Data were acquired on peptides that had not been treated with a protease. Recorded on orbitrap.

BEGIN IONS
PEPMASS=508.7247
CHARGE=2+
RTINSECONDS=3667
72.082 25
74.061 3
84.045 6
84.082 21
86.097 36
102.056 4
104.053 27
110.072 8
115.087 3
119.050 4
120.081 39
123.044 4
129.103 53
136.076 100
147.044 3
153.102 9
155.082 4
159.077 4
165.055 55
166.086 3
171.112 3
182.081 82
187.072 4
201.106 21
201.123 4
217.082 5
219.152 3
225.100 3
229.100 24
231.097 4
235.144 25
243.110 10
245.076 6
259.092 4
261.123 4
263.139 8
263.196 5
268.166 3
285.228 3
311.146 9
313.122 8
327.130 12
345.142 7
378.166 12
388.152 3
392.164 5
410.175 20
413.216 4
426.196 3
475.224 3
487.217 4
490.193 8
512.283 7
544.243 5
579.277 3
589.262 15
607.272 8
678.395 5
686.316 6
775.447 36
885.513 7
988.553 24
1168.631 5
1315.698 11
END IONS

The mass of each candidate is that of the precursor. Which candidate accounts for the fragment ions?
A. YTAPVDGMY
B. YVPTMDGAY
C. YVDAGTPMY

C. How many b and y ions does each candidate match? 2 for A, 2 for B and 6 for C.

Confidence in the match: very strong, 99%
Labelled peaks: {"y1": 182.081, "y2": 313.122, "y3": 410.175, "b2": 263.139, "b3": 378.166, "b6": 607.272, "y3-H2O": 392.164, "b6-H2O": 589.262, "b7-H2O": 686.316, "a2": 235.144, "a6": 579.277, "int. DAGT": 345.142, "immonium V": 72.082, "immonium T": 74.061, "immonium M": 104.053, "immonium Y": 136.076}